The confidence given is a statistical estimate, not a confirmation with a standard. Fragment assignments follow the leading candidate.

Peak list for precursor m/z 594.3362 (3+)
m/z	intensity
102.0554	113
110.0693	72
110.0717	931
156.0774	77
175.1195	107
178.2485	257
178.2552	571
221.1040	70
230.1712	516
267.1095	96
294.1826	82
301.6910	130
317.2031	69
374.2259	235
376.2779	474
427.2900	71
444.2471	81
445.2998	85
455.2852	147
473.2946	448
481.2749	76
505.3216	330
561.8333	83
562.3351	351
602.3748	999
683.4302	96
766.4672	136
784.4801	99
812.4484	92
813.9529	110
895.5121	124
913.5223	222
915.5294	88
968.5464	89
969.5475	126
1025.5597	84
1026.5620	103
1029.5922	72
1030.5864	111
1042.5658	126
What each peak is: no ion series assigned
Proposed peptide: unidentified

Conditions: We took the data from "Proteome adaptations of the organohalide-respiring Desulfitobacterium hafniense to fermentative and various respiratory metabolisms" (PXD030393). Sample organism: Desulfitobacterium hafniense DCB-2. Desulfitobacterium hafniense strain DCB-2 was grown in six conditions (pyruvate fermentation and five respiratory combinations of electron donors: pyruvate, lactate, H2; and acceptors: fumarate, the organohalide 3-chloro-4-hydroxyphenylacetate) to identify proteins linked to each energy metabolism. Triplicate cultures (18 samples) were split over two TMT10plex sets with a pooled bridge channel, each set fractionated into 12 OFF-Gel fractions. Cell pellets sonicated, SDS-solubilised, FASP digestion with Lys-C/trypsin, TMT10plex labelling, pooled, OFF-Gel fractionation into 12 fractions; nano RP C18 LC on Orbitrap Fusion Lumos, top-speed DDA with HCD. Experimental condition: strain: DCB-2; material: cells; extract: OFF-Gel peptide fraction; fraction: 03. Proteolysis was carried out with trypsin. Fragmentation: HCD; instrument: Orbitrap Fusion Lumos.